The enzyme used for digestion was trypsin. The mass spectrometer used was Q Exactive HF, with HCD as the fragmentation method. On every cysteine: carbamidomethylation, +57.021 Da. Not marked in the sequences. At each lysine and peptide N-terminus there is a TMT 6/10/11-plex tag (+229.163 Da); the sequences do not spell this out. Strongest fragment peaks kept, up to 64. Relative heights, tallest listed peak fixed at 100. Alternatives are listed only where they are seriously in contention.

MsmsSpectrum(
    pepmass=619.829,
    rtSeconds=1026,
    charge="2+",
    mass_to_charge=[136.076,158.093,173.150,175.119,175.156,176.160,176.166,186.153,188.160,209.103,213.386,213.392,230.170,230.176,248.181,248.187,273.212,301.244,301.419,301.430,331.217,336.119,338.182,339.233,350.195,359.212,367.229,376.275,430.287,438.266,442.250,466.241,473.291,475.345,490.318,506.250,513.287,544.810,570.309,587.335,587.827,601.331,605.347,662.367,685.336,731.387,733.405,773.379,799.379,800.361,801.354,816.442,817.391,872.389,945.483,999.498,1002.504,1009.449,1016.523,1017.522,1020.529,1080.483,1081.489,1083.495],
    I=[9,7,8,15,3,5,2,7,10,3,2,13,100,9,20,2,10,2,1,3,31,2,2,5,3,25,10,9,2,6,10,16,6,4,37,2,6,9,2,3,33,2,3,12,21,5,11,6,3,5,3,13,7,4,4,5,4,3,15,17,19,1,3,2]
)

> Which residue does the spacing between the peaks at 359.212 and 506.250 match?
The observed gap, 147.038, agrees with the residue mass of methionine (M) with oxidation, 147.035.

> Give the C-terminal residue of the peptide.
Lysine, written K.

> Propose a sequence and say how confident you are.
1. EM(+15.99)AGDNK, 99%

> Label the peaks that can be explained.
230.170,cleaved tag
490.318,y(2)
587.827,prec-CH4SO++
331.217,a(1)
359.212,b(1)
685.336,b(5)-CH4SO
816.442,y(6)-CH4SO
662.367,y(4)
733.405,y(5)
442.250,b(2)-CH4SO
376.275,y(1)
513.287,b(3)-CH4SO
473.291,y(2)-NH3
799.379,b(6)-CH4SO
587.335,y(3)-H2O
605.347,y(3)
570.309,b(4)-CH4SO
506.250,b(2)
Apparently also in the isolation window: HAYGDQYR (2+, m/z 619.81): y(1) 175.119, y(2) 338.182, b(2) 438.266, y(3) 466.241, b(3) 601.331, b(5) 773.379, y(6) 801.354, y(7) 872.389